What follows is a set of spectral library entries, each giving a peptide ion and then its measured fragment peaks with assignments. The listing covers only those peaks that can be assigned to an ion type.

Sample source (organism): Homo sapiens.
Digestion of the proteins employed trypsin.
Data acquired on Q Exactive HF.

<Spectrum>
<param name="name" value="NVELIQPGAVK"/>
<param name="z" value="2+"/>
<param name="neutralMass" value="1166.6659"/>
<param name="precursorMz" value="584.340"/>
<mz>84.045 84.081 86.097 101.071 102.055 127.087 129.102 130.086 147.112 155.082 186.124 214.118 246.181 283.139 325.187 343.164 471.292 582.325 599.348 712.436 825.517 954.558</mz>
<relInt>0.06 0.22 0.57 0.06 0.15 0.05 0.27 0.07 0.18 0.06 1.00 0.57 0.05 0.05 0.07 0.26 0.67 0.15 0.15 0.30 0.20 0.36</relInt>
<ion>"E-H2O immonium" "K-NH3 immonium" "L/I immonium" "Q immonium" "E immonium" "int. PG-CO" "y1-H2O+" "y1-NH3+" "y1+" "int. PG" "a2+" "b2+" "y2+" "int. QPG" "int. PGAV" "b3+" "y5+" "y6-NH3+" "y6+" "y7+" "y8+" "y9+"</ion>
</Spectrum>
Probability correct: 0.99

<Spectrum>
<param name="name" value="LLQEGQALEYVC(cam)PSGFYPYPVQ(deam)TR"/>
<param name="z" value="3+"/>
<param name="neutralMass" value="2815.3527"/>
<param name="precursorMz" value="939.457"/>
<mz>224.102 233.128 242.113 261.124 276.165 389.180 552.245 601.330 669.354 706.846 740.395 764.396 853.475 861.445 982.520 1024.509 1145.582 1171.574 1228.602 1244.652 1315.629 1404.677 1412.682 1572.704</mz>
<relInt>0.06 0.07 0.05 0.10 0.07 0.06 0.06 0.26 0.04 0.05 0.07 0.06 0.09 1.00 0.17 0.31 0.11 0.09 0.14 0.10 0.08 0.05 0.46 0.11</relInt>
<ion>"int. PSG-H2O" "int. YP-CO" "int. PSG" "int. YP" "y2+" "int. PSGF" "int. PSGFY" "y5+" "b6+" "y12++" "b7+" "y6+" "b8+" "y7+" "b9+" "y8+" "b10+" "y9+" "y10+" "b11+" "y11+" "b12+" "y12+" "y13+"</ion>
</Spectrum>
Probability correct: 0.95